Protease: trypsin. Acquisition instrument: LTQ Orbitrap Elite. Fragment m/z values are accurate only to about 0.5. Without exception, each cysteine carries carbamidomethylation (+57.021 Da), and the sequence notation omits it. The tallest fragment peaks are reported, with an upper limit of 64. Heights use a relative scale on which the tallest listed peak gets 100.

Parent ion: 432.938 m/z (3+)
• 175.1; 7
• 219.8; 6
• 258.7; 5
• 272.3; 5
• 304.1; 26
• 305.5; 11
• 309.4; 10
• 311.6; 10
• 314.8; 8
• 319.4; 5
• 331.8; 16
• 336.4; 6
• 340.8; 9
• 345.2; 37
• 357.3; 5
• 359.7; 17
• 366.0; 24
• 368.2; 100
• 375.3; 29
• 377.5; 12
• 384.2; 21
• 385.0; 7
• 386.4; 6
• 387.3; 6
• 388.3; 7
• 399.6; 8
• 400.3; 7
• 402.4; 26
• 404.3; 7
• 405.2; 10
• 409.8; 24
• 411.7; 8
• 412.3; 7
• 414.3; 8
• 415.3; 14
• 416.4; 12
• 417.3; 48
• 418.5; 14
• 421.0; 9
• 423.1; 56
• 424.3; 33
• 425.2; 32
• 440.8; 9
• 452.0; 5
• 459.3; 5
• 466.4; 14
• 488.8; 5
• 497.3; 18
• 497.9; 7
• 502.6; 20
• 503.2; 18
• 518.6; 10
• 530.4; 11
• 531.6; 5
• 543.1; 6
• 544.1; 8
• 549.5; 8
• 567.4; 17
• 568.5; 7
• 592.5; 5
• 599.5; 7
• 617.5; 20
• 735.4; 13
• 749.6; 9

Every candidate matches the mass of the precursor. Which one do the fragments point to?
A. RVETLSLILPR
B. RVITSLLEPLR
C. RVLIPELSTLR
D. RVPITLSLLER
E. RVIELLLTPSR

Answer: D, RVPITLSLLER.

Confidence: 99%
Annotated peaks:
175.1 → y1
304.1 → y2
309.4 → y5 2+
331.8 → b6-H2O 2+
340.8 → b6 2+
366.0 → y6 2+
384.2 → b7 2+
400.3 → y3-NH3
417.3 → y3
418.5 → y3 M+1
440.8 → b8 2+
466.4 → b4
497.3 → b9 2+
530.4 → y4
531.6 → y4 M+1
567.4 → b5
568.5 → b5 M+1
617.5 → y5